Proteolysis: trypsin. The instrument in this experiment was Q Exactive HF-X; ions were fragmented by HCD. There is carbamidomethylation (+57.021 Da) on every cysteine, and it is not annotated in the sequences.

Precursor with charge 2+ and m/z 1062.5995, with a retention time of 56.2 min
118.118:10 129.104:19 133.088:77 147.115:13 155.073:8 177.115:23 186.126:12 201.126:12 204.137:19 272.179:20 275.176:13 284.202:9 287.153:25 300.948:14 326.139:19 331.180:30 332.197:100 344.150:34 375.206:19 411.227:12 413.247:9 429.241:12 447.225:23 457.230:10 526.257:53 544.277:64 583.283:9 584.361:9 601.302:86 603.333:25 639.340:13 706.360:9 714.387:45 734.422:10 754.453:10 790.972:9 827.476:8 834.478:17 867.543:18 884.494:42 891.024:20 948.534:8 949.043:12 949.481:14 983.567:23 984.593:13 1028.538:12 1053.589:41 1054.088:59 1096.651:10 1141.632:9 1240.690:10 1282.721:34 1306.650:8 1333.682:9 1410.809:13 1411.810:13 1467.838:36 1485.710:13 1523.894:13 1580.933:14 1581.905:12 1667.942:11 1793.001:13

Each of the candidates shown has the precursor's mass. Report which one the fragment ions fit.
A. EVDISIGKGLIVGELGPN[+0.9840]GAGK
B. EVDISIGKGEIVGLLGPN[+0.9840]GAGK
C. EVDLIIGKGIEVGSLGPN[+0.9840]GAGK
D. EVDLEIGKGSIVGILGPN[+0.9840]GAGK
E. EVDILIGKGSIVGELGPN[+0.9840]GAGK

Candidate B: EVDISIGKGEIVGLLGPN[+0.9840]GAGK.

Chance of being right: 99%
Marked peaks: 147.115 y1; 204.137 y2; 275.176 y3; 332.197 y4; 447.225 y5; 544.277 y6; 601.302 y7; 714.387 y8; 827.476 y9; 884.494 y10; 983.567 y11; 1096.651 y12; 1282.721 y14; 1467.838 y16; 734.422 y16++; 1667.942 y18; 834.478 y18++; 891.024 y19++; 948.534 y20++; 344.150 b3; 457.230 b4; 1028.538 b10; 1141.632 b11; 1240.690 b12; 1410.809 b14; 1523.894 b15; 1793.001 b18; 129.104 y1-H2O; 186.126 y2-H2O; 326.139 b3-H2O; 526.257 b5-H2O; 639.340 b6-H2O; 201.126 a2; 429.241 a4; 1053.589 precursor-H2O++; 1054.088 precursor-NH3++; 284.202 internal GLL; 949.043 y20++ iso1; 1411.810 b14 iso1